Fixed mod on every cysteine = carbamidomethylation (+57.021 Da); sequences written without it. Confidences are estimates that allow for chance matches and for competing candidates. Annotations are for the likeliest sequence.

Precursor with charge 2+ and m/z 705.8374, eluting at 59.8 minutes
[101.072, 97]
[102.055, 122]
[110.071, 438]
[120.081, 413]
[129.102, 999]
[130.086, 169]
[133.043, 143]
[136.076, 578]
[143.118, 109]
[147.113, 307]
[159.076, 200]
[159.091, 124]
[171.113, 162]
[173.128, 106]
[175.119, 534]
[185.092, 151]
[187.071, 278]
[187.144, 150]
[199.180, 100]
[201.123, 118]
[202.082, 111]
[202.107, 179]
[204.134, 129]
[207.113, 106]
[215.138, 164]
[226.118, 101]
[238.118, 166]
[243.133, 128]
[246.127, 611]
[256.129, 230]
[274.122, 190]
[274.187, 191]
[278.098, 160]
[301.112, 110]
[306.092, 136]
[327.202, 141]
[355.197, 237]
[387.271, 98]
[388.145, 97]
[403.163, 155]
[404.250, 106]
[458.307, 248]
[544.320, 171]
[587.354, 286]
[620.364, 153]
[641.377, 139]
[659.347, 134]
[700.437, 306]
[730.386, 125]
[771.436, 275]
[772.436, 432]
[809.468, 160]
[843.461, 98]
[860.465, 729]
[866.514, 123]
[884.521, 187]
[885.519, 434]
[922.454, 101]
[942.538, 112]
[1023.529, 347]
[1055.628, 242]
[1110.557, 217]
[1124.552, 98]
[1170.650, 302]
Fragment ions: 102.055 imm. E | 133.043 imm. C(cam) | 136.076 imm. Y | 159.076 a2 | 175.119 y1 | 187.071 b2 | 274.187 y2 | 301.112 b3 | 387.271 y3 | 388.145 b4 | 403.163 internal CLE | 458.307 y4 | 587.354 y5 | 700.437 y6 | 860.465 y7 | 1023.529 y8 | 1110.557 y9
ID: GENSYCLEAIVR
Probability: 99%
Modifications: only the fixed ones
Chemical formula: C59H95N17O21S
Theoretical neutral mass: 1409.6609 Da
Intensity explained: 33%
Bonds covered: 10 of 11
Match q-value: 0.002
Protein match: Unconventional myosin-Vb (Myo5b, P21271)
Residues: 1618-1629
Order not shown by the fragments: G1-E2

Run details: Derived from Mus musculus. Conditions of this sample: strain: C57BL/6; material: jejunum enterocytes. Cleaved with trypsin. Fragmentation method: HCD.